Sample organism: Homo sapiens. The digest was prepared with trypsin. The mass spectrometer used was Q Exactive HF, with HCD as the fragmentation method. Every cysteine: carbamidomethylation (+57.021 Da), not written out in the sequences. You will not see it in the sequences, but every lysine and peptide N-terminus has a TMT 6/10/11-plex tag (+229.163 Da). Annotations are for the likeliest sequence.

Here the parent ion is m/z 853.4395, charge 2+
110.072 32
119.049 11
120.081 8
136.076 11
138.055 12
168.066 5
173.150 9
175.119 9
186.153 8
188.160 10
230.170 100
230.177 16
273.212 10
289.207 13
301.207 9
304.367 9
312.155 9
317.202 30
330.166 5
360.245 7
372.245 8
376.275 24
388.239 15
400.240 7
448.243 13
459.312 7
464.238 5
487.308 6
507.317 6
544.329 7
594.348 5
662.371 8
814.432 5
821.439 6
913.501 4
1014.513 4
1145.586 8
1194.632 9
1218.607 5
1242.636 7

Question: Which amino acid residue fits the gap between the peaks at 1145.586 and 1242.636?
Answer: The spacing of 97.050 matches proline (P), whose residue mass is 97.053.

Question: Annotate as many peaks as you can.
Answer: 376.275 y1; 507.317 y2; 594.348 y3; 814.432 y5; 1145.586 y8; 1242.636 y9; 317.202 b1; 464.238 b2; 400.240 b2-CH4SO; 289.207 a1; 821.439 precursor-CH4SO++; 120.081 immonium F; 136.076 immonium Y; 230.170 tag ion

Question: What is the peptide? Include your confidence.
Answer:
#1 SM[Oxidation]PPSFGYSMK - confident, 99%

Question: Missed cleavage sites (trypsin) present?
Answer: There are none.

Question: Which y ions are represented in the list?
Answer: y1, y2, y3, y5, y8 and y9.

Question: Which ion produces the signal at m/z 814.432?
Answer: That peak, m/z 814.432, is y5: the last 5 residues (GYSMK), charge 1+.

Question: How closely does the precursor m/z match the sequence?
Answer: The calculated value is m/z 853.4383, and the resulting error is +1.4 ppm.